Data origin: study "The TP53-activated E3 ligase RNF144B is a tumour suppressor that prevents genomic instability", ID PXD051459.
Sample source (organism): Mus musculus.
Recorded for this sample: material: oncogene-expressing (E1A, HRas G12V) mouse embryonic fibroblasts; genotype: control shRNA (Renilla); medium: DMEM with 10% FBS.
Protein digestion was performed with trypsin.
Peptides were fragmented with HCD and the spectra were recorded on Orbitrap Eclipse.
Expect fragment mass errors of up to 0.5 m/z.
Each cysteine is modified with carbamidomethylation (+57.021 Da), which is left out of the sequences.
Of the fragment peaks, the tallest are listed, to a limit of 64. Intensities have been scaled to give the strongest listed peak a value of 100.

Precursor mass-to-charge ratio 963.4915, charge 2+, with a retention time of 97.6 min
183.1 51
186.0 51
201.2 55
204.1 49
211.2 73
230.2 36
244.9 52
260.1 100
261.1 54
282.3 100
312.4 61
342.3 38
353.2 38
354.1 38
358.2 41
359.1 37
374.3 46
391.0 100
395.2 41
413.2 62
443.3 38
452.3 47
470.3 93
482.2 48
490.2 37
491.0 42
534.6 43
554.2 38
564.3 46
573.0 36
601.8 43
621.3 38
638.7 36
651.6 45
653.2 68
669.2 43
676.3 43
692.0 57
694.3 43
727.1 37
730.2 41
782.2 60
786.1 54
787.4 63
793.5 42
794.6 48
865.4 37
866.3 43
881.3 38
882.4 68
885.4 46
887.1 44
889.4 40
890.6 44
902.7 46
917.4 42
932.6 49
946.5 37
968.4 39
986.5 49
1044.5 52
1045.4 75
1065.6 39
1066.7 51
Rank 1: VCMVYDLYPTLTPLAVA (confidence 75%); other (confidence 25%)
Measured neutral mass: 1924.968 Da
Ion assignments:
m/z 260.1: y_3 or b_2
m/z 391.0: b_3
m/z 470.3: y_5
m/z 490.2: b_4
m/z 653.2: b_5
m/z 881.3: b_7
m/z 882.4: y_9
m/z 1044.5: b_8
m/z 1045.4: y_10